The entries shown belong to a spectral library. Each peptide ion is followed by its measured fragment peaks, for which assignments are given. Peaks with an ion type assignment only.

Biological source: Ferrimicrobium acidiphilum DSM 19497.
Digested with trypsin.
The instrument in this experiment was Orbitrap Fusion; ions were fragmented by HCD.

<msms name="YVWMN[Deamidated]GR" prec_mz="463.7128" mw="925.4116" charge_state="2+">
<mz>664.292 478.210 347.167 324.137 263.139 235.145 232.141 175.119 159.091 157.108 136.076</mz>
<intensity>100 35 29 14 12 72 45 11 15 10 55</intensity>
<assignment>"y(5)" "y(4)" "y(3)" "y(5)-NH3++" "b(2)" "a(2)" "y(2)" "y(1)" "W immonium" "y(1)-H2O" "Y immonium"</assignment>
</msms>
Chance of being right: 0.99

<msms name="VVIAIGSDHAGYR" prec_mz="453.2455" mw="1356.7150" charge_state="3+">
<mz>1046.495 975.463 862.381 805.360 718.333 603.300 580.296 523.755 488.235 479.229 466.242 431.694 403.182 395.204 302.156 213.159 199.144 185.164 185.128 175.118 171.149 157.133 136.075</mz>
<intensity>15 31 100 14 8 20 56 86 70 7 17 64 11 10 5 41 39 84 29 7 79 33 4</intensity>
<assignment>"y(10)" "y(9)" "y(8)" "y(7)" "y(6)" "y(5)" "y(11)++" "y(10)++" "y(9)++" "y(9)-H2O++" "y(4)" "y(8)++" "y(7)++" "y(3)" "y(5)++" "VI internal" "b(2)" "VI-CO internal" "IA internal" "y(1)" "a(2)" "IA-CO internal" "Y immonium"</assignment>
</msms>
Chance of being right: 0.99

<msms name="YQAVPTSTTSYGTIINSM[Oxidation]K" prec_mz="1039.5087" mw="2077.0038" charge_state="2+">
<mz>1786.898 1715.866 1616.785 1598.779 1552.785 1519.723 1418.688 1354.685 1331.655 1230.604 1129.553 1065.555 1042.523 879.463 858.435 815.464 808.899 777.395 776.897 721.382 608.309 495.225 462.237 445.212 434.240 381.178 363.166 299.172 292.129 275.104</mz>
<intensity>4 2 100 8 46 3 8 4 6 5 7 3 6 10 4 4 21 4 4 3 10 5 13 2 13 2 78 2 46 3</intensity>
<assignment>"y(17)" "y(16)" "y(15)" "y(15)-H2O" "y(15)-CH4SO" "y(14)" "y(13)" "y(13)-CH4SO" "y(12)" "y(11)" "y(10)" "y(10)-CH4SO" "y(9)" "y(8)" "y(16)++" "y(8)-CH4SO" "y(15)++" "y(15)-CH4SO++ isotope" "y(15)-CH4SO++" "y(6)" "y(5)" "y(4)" "b(4)" "b(4)-NH3" "a(4)" "y(3)" "b(3)" "QAV internal" "b(2)" "b(2)-NH3"</assignment>
</msms>
Chance of being right: 0.99

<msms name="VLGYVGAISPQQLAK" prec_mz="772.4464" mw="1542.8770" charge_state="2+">
<mz>1331.741 1111.649 1012.582 955.566 884.523 684.404 660.374 433.247 405.250 334.178 320.161 270.182 221.091 213.160 185.165 136.076</mz>
<intensity>19 41 100 12 28 23 6 15 25 8 8 17 6 15 14 8</intensity>
<assignment>"y(13)" "y(11)" "y(10)" "y(9)" "y(8)" "y(6)" "b(7)" "b(4)" "a(4)" "LGY internal" "GYV internal" "b(3)" "GY internal" "b(2)" "a(2)" "Y immonium"</assignment>
</msms>
Chance of being right: 0.99